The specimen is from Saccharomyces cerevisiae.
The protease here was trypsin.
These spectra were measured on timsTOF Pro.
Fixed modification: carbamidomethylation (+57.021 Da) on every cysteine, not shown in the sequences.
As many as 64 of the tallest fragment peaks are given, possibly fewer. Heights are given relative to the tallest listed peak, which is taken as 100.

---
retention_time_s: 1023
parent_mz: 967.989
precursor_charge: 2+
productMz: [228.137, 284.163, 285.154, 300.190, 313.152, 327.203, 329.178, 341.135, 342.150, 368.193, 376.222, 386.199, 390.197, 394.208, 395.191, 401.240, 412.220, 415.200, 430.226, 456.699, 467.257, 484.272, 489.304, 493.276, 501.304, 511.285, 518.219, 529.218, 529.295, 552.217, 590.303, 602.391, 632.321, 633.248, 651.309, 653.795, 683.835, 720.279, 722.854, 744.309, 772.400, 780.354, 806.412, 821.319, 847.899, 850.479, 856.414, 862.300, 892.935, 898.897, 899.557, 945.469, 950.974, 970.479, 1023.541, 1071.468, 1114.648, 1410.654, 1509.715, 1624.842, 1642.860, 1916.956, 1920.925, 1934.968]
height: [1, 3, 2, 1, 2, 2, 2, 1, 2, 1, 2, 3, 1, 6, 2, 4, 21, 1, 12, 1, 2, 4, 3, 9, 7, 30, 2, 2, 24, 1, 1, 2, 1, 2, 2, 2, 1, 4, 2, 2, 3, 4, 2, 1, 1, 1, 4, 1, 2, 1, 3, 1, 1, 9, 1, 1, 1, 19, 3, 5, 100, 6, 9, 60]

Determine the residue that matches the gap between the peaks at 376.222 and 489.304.
Peak-to-peak difference 113.082; matches leucine or isoleucine (L/I), residue mass 113.084.

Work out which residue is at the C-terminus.
That is lysine (K).

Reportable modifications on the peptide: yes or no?
No, none to report.

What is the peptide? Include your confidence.
#1 YEPQDSTTNPSLILAASK | 99%

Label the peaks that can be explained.
313.152  internal-TNP
376.222  y(4)
412.220  internal-NPSL
489.304  y(5)
518.219  b(4)
602.391  y(6)
633.248  b(5)
720.279  b(6)
821.319  b(7)
899.557  y(9)
1114.648  y(11)
1624.842  y(16)-H2O
1642.860  y(16)
1934.968  precursor

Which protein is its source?
Transaldolase NQM1 (NQM1, P53228), residues 39 to 56.

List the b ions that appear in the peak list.
b4, b5, b6 and b7.

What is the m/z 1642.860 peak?
The peak at m/z 1642.860 is assigned to y(16), which represents the last 16 residues (PQDSTTNPSLILAASK), charge 1+.

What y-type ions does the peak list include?
y4, y5, y6, y9, y11 and y16.